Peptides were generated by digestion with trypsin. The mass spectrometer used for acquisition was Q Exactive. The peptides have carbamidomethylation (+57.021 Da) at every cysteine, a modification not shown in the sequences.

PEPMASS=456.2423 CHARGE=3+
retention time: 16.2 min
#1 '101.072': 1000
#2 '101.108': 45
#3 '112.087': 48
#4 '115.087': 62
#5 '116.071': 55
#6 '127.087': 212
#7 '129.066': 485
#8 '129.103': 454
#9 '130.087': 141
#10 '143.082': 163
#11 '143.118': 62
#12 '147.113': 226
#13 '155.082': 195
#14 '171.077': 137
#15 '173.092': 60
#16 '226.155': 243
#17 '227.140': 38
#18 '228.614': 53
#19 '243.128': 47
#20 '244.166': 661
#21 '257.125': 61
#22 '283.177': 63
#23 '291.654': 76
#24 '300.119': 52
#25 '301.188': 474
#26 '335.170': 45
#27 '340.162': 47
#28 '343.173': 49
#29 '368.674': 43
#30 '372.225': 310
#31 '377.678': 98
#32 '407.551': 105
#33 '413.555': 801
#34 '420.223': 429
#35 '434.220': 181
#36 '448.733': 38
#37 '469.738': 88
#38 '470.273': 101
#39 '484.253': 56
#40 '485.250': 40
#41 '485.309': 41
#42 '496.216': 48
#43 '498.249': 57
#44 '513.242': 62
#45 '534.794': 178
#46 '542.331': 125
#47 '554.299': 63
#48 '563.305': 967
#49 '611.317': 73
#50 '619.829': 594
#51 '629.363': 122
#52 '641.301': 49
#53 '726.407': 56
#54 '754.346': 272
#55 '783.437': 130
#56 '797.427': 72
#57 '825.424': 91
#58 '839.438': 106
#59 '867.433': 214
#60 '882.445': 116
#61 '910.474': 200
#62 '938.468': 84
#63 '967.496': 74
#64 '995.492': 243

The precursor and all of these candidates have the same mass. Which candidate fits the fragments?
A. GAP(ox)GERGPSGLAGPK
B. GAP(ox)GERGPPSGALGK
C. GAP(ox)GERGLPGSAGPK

Option: A; peptide: GAP(ox)GERGPSGLAGPK. Match counts for b and y ions: 16 for A, 10 for B and 14 for C.

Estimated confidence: fairly high
Peak identities: 101.072 a2; 101.108 imm K; 112.087 imm R-NH3; 127.087 int. GP-CO; 129.066 b2; 129.103 y1-H2O; 130.087 y1-NH3; 143.082 int. P(ox)G-CO; 147.113 y1; 155.082 int. GP; 171.077 int. P(ox)G; 226.155 y2-H2O; 227.140 y2-NH3; 244.166 y2; 283.177 y3-H2O; 300.119 int. P(ox)GE; 301.188 y3; 343.173 int. GER; 372.225 y4; 413.555 y13+++; 470.273 y10++; 485.309 y5; 498.249 b11++; 513.242 int. P(ox)GERG; 534.794 y11++; 542.331 y6; 554.299 y12-H2O++; 563.305 y12++; 611.317 y13-NH3++; 619.829 y13++; 629.363 y7; 641.301 b7; 783.437 y9; 967.496 a11; 995.492 b11